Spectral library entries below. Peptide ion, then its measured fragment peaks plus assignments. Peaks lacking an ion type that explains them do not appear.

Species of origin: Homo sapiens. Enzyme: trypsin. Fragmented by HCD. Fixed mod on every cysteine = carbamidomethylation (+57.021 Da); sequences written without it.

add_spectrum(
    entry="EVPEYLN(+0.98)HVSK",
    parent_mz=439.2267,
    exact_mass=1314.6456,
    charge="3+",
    mz=[201.125,129.104,585.306,136.077,110.073,363.188,147.114,130.087,234.147,470.276,390.170,102.056,333.216,211.110,861.456,618.280,229.121,216.137],
    intensity=[100,44,36,36,30,26,25,25,22,19,18,11,10,8,8,7,6,6],
    ann=["a2","y1-H2O","y5","imm(Y)","imm(H)","y9+++","y1","y1-NH3","y2","y4","internal-PEY","a1","y3","b2-H2O","y7","b5","b2","y2-H2O"]
)
Certainty: almost certain, 99%

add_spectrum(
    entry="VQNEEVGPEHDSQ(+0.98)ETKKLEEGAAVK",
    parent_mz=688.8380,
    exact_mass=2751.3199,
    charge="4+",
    mz=[842.402,228.134,1027.510,685.339,129.103,211.107,373.135,718.363,244.093,885.941,816.443,804.392,998.990,1077.046,147.113,761.377,445.277,587.344,944.528,472.774,130.086,703.358,472.205,355.126,226.082,574.323,200.140,246.181,216.098],
    intensity=[100,95,88,69,54,51,50,47,47,41,40,30,29,29,27,26,15,14,14,13,12,11,11,10,10,9,8,7,7],
    ann=["y23+++","b2","y19++","y19+++","y1-H2O","b2-NH3","internal-NEE","y20+++","internal-NE","y16++","y8","y22+++","y18++","y20++","y1","y21+++","y5","y11++","y9","y9++","y1-NH3","y7","internal-NEEV","internal-NEE-H2O","internal-NE-H2O","y6","a2","y2","internal-NE-CO"]
)
Certainty: almost certain, 99%

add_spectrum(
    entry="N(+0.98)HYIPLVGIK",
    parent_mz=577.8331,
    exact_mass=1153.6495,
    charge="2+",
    mz=[626.426,568.828,225.098,902.570,253.093,129.102,416.157,739.506,147.113,317.219,130.086,520.319,529.244,136.076,211.144,398.147,110.072],
    intensity=[100,72,69,65,57,48,46,42,41,27,26,13,12,12,12,11,11],
    ann=["y6","p-H2O++","a2","y8","b2","y1-H2O","b3","y7","y1","y3","y1-NH3","y9++","b4","imm(Y)","internal-IP","b3-H2O","imm(H)"]
)
Certainty: almost certain, 99%